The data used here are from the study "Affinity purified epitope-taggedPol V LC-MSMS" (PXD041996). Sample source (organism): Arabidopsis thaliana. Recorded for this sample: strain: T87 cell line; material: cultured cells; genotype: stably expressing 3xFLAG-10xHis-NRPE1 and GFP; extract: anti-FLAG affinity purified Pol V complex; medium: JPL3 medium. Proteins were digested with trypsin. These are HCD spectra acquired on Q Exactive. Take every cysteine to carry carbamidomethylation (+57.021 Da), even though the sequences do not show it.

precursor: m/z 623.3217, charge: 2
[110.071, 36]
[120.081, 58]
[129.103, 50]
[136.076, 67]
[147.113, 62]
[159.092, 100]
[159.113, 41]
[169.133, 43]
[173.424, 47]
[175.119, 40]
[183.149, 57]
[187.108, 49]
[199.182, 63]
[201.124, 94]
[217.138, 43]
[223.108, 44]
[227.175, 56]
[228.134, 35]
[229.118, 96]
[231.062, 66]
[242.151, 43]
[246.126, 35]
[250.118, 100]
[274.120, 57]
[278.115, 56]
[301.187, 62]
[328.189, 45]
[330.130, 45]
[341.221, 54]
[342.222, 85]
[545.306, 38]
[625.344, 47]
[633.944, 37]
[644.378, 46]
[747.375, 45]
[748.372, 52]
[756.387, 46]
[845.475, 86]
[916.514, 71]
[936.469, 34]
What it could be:
- DDVAGDVSGLAVK (likely)
Explained peaks: [(845.475, "y_9"), (916.514, "y_10"), (231.062, "b_2"), (147.113, "y_1"), (129.103, "y_1-H2O"), (330.130, "b_3")]